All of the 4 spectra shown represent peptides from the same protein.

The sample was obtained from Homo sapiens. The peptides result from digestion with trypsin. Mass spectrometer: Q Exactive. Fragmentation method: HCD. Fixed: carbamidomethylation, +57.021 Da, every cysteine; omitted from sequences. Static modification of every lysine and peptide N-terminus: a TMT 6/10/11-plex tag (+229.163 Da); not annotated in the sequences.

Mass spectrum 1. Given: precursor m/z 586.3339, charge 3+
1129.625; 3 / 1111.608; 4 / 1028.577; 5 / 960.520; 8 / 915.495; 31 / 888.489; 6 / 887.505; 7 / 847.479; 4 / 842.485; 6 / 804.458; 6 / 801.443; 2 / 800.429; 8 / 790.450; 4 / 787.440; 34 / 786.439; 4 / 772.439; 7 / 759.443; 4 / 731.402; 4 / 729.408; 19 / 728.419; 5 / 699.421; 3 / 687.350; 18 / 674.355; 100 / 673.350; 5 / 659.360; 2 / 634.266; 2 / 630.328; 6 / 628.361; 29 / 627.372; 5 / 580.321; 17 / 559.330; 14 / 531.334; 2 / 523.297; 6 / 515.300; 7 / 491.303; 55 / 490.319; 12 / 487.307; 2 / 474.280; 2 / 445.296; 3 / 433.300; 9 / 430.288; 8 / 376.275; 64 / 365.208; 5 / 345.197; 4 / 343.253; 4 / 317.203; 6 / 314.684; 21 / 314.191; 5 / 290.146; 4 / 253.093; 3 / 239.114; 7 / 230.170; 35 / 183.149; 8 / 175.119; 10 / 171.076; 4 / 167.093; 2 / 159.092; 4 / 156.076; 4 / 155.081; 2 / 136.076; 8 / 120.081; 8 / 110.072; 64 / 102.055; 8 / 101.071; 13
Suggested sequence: SLEDLQLTHN[Deamidated]K, probability 99%
Matched peaks:
1129.625; 3 = b8+ / 1111.608; 4 = n/a / 1028.577; 5 = b7+ / 960.520; 8 = n/a / 915.495; 31 = b6+ / 888.489; 6 = n/a / 887.505; 7 = a6+ / 847.479; 4 = n/a / 842.485; 6 = y5+ / 804.458; 6 = n/a / 801.443; 2 = n/a / 800.429; 8 = n/a / 790.450; 4 = n/a / 787.440; 34 = b5+ / 786.439; 4 = n/a / 772.439; 7 = n/a / 759.443; 4 = a5+ / 731.402; 4 = n/a / 729.408; 19 = y4+ / 728.419; 5 = n/a / 699.421; 3 = n/a / 687.350; 18 = n/a / 674.355; 100 = b4+ / 673.350; 5 = n/a / 659.360; 2 = n/a / 634.266; 2 = n/a / 630.328; 6 = n/a / 628.361; 29 = y3+ / 627.372; 5 = n/a / 580.321; 17 = n/a / 559.330; 14 = b3+ / 531.334; 2 = a3+ / 523.297; 6 = n/a / 515.300; 7 = n/a / 491.303; 55 = y2+ / 490.319; 12 = n/a / 487.307; 2 = n/a / 474.280; 2 = y2-NH3+ / 445.296; 3 = n/a / 433.300; 9 = n/a / 430.288; 8 = b2+ / 376.275; 64 = y1+ / 365.208; 5 = y4++ / 345.197; 4 = n/a / 343.253; 4 = n/a / 317.203; 6 = b1+ / 314.684; 21 = y3++ / 314.191; 5 = n/a / 290.146; 4 = n/a / 253.093; 3 = int(HN[Deamidated]) / 239.114; 7 = int(TH) / 230.170; 35 = whole tag / 183.149; 8 = n/a / 175.119; 10 = n/a / 171.076; 4 = n/a / 167.093; 2 = n/a / 159.092; 4 = n/a / 156.076; 4 = n/a / 155.081; 2 = n/a / 136.076; 8 = n/a / 120.081; 8 = n/a / 110.072; 64 = immonium H / 102.055; 8 = immonium E / 101.071; 13 = immonium Q

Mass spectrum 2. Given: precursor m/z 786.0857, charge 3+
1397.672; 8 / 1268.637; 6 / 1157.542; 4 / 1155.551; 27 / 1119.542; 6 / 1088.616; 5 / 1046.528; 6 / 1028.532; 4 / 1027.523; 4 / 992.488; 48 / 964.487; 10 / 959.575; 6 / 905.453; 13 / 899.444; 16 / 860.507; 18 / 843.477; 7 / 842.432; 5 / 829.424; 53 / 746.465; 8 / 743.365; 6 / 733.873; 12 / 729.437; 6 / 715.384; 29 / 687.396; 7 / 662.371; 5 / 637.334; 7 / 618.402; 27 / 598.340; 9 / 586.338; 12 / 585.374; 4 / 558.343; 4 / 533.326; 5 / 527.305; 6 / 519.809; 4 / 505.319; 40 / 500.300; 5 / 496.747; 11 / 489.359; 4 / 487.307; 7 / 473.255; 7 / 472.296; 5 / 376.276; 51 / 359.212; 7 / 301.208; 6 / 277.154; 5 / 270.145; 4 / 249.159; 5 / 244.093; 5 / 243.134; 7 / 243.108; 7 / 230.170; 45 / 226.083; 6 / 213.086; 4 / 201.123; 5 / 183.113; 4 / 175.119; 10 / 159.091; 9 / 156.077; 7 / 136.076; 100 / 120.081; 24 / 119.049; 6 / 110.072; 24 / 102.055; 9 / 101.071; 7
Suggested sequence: ENLENYYLEVNQLEK, probability 99%
Matched peaks:
1397.672; 8 = b9+ / 1268.637; 6 = b8+ / 1157.542; 4 = n/a / 1155.551; 27 = b7+ / 1119.542; 6 = n/a / 1088.616; 5 = y7+ / 1046.528; 6 = n/a / 1028.532; 4 = n/a / 1027.523; 4 = n/a / 992.488; 48 = b6+ / 964.487; 10 = a6+ / 959.575; 6 = y6+ / 905.453; 13 = n/a / 899.444; 16 = n/a / 860.507; 18 = y5+ / 843.477; 7 = y5-NH3+ / 842.432; 5 = n/a / 829.424; 53 = b5+ / 746.465; 8 = y4+ / 743.365; 6 = n/a / 733.873; 12 = n/a / 729.437; 6 = y4-NH3+ / 715.384; 29 = b4+ / 687.396; 7 = n/a / 662.371; 5 = n/a / 637.334; 7 = n/a / 618.402; 27 = y3+ / 598.340; 9 = n/a / 586.338; 12 = b3+ / 585.374; 4 = n/a / 558.343; 4 = a3+ / 533.326; 5 = n/a / 527.305; 6 = n/a / 519.809; 4 = n/a / 505.319; 40 = y2+ / 500.300; 5 = n/a / 496.747; 11 = n/a / 489.359; 4 = n/a / 487.307; 7 = y2-H2O+ / 473.255; 7 = b2+ / 472.296; 5 = n/a / 376.276; 51 = y1+ / 359.212; 7 = b1+ / 301.208; 6 = n/a / 277.154; 5 = int(YL) / 270.145; 4 = n/a / 249.159; 5 = int(YL-CO) / 244.093; 5 = int(EN) / 243.134; 7 = int(LE) / 243.108; 7 = int(NQ) / 230.170; 45 = whole tag / 226.083; 6 = int(EN-H2O) / 213.086; 4 = n/a / 201.123; 5 = n/a / 183.113; 4 = n/a / 175.119; 10 = n/a / 159.091; 9 = n/a / 156.077; 7 = n/a / 136.076; 100 = immonium Y / 120.081; 24 = n/a / 119.049; 6 = n/a / 110.072; 24 = n/a / 102.055; 9 = immonium E / 101.071; 7 = immonium Q

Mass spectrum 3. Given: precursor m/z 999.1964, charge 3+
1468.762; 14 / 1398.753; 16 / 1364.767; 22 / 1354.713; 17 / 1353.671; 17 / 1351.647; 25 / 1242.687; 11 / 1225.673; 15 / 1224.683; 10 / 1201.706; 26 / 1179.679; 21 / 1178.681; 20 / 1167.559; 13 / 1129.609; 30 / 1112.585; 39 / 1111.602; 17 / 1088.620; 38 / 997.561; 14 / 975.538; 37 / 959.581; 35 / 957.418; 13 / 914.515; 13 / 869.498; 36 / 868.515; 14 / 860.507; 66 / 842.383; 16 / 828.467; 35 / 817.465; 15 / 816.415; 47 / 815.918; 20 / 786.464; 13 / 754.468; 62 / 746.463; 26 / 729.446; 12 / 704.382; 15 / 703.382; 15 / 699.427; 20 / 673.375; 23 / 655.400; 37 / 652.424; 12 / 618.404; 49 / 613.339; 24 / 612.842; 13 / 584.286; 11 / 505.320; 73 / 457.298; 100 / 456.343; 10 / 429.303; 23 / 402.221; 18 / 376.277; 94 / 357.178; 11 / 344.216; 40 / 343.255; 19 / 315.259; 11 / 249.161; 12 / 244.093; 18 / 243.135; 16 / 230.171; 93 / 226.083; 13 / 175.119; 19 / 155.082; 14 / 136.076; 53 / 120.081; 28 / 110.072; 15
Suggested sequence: NIPTVNEN[Deamidated]LENYYLEVNQLEK, probability 90%; else NIPTVN[Deamidated]ENLENYYLEVNQLEK, probability 10%
Matched peaks (top candidate):
1468.762; 14 = b11+ / 1398.753; 16 = n/a / 1364.767; 22 = y9+ / 1354.713; 17 = b10+ / 1353.671; 17 = n/a / 1351.647; 25 = n/a / 1242.687; 11 = n/a / 1225.673; 15 = b9+ / 1224.683; 10 = n/a / 1201.706; 26 = y8+ / 1179.679; 21 = n/a / 1178.681; 20 = n/a / 1167.559; 13 = n/a / 1129.609; 30 = n/a / 1112.585; 39 = b8+ / 1111.602; 17 = n/a / 1088.620; 38 = y7+ / 997.561; 14 = b7+ / 975.538; 37 = n/a / 959.581; 35 = y6+ / 957.418; 13 = n/a / 914.515; 13 = n/a / 869.498; 36 = n/a / 868.515; 14 = b6+ / 860.507; 66 = y5+ / 842.383; 16 = n/a / 828.467; 35 = n/a / 817.465; 15 = n/a / 816.415; 47 = n/a / 815.918; 20 = n/a / 786.464; 13 = n/a / 754.468; 62 = b5+ / 746.463; 26 = y4+ / 729.446; 12 = y4-NH3+ / 704.382; 15 = n/a / 703.382; 15 = n/a / 699.427; 20 = n/a / 673.375; 23 = n/a / 655.400; 37 = b4+ / 652.424; 12 = n/a / 618.404; 49 = y3+ / 613.339; 24 = n/a / 612.842; 13 = n/a / 584.286; 11 = n/a / 505.320; 73 = y2+ / 457.298; 100 = b2+ / 456.343; 10 = n/a / 429.303; 23 = a2+ / 402.221; 18 = n/a / 376.277; 94 = y1+ / 357.178; 11 = int(LEN) / 344.216; 40 = b1+ / 343.255; 19 = n/a / 315.259; 11 = n/a / 249.161; 12 = n/a / 244.093; 18 = int(NE) / 243.135; 16 = int(LE) / 230.171; 93 = whole tag / 226.083; 13 = int(NE-H2O) / 175.119; 19 = n/a / 155.082; 14 = n/a / 136.076; 53 = immonium Y / 120.081; 28 = n/a / 110.072; 15 = n/a

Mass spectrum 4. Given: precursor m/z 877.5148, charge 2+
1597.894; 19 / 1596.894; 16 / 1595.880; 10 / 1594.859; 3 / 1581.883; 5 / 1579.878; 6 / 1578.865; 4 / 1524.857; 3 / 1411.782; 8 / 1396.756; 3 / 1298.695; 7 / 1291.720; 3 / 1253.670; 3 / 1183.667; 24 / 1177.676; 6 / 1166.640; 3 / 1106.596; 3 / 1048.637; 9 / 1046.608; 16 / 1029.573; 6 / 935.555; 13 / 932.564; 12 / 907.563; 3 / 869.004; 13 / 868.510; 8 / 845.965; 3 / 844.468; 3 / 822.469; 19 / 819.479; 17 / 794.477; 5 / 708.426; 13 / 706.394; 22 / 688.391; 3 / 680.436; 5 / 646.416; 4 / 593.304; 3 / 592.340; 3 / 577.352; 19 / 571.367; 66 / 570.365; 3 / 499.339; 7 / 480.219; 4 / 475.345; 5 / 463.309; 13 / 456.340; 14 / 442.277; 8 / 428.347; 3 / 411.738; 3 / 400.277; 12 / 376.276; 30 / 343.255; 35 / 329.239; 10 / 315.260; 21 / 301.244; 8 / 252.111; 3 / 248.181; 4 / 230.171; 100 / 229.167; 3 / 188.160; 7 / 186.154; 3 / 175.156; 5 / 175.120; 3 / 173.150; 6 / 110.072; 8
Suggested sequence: ILDHNLLENSK, probability 99%
Matched peaks:
1597.894; 19 = n/a / 1596.894; 16 = n/a / 1595.880; 10 = n/a / 1594.859; 3 = n/a / 1581.883; 5 = n/a / 1579.878; 6 = n/a / 1578.865; 4 = n/a / 1524.857; 3 = n/a / 1411.782; 8 = y10+ / 1396.756; 3 = n/a / 1298.695; 7 = y9+ / 1291.720; 3 = b9+ / 1253.670; 3 = n/a / 1183.667; 24 = y8+ / 1177.676; 6 = b8+ / 1166.640; 3 = y8-NH3+ / 1106.596; 3 = n/a / 1048.637; 9 = b7+ / 1046.608; 16 = y7+ / 1029.573; 6 = y7-NH3+ / 935.555; 13 = b6+ / 932.564; 12 = y6+ / 907.563; 3 = a6+ / 869.004; 13 = p-NH3++ / 868.510; 8 = p-H2O++ / 845.965; 3 = n/a / 844.468; 3 = n/a / 822.469; 19 = b5+ / 819.479; 17 = y5+ / 794.477; 5 = a5+ / 708.426; 13 = b4+ / 706.394; 22 = y4+ / 688.391; 3 = y4-H2O+ / 680.436; 5 = a4+ / 646.416; 4 = n/a / 593.304; 3 = n/a / 592.340; 3 = y8++ / 577.352; 19 = y3+ / 571.367; 66 = b3+ / 570.365; 3 = n/a / 499.339; 7 = n/a / 480.219; 4 = int(LDHN) / 475.345; 5 = n/a / 463.309; 13 = y2+ / 456.340; 14 = b2+ / 442.277; 8 = n/a / 428.347; 3 = a2+ / 411.738; 3 = b5++ / 400.277; 12 = n/a / 376.276; 30 = y1+ / 343.255; 35 = b1+ / 329.239; 10 = n/a / 315.260; 21 = a1+ / 301.244; 8 = n/a / 252.111; 3 = int(HN) / 248.181; 4 = n/a / 230.171; 100 = whole tag / 229.167; 3 = n/a / 188.160; 7 = n/a / 186.154; 3 = n/a / 175.156; 5 = n/a / 175.120; 3 = n/a / 173.150; 6 = n/a / 110.072; 8 = immonium H

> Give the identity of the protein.
Lumican (LUM, P51884).

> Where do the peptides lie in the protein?
ILDHNLLENSK (96-106), SLEDLQLTHNK (138-148), NIPTVNENLENYYLEVNQLEK (268-288), ENLENYYLEVNQLEK (274-288).

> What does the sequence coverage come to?
43 of 338 amino acid residues (13%).